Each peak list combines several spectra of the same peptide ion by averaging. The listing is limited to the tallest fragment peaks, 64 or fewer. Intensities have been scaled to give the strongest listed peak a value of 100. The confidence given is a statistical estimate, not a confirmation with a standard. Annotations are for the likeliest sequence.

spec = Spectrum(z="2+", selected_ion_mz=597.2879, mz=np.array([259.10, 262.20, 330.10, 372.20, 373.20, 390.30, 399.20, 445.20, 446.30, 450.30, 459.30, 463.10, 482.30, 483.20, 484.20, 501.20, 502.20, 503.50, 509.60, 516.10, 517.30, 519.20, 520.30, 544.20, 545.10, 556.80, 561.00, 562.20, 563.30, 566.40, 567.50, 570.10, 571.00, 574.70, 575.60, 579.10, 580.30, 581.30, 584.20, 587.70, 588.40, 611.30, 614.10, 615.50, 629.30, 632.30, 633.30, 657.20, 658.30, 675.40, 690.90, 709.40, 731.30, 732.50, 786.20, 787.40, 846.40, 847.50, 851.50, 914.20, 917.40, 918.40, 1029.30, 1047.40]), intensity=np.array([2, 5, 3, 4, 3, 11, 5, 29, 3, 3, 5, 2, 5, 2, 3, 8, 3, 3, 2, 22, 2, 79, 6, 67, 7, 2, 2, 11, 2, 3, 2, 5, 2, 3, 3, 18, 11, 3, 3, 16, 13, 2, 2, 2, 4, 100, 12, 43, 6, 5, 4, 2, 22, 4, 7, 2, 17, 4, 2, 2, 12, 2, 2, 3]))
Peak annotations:
ion	m/z
y5	632.30
y4	519.20
b5-18	544.20
b4-18	445.20
y6	731.30
y7	846.40
precursor-18^2	588.40
y5 13C	633.30
y8	917.40
b5	562.20
y3	390.30
y4-18	501.20
b5-18 13C	545.10
y4 13C	520.30
y2	262.20
b6	675.40
y8^2	459.30
y7 13C	847.50
y3-18	372.20
b3-18	330.10
b4-18 13C	446.30
b9	1047.40
b2-18	259.10
b5 13C	563.30
y8 13C	918.40
Potential peptides: {"EFADVIEQDK": "firm, 99%"}
Modifications: none
Monoisotopic mass: 1192.5612 Da
Matched intensity: 68%
Bonds covered: 8 of 9
Source protein: FACT complex subunit spt16 (spt16, O94267)
Residues: 642-651
Protein's organism: Schizosaccharomyces pombe
Order taken from the database: E1-F2

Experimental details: The sample was taken from Schizosaccharomyces pombe. Fragmentation by CID. MS2 resolution: low (0.5 m/z tolerance).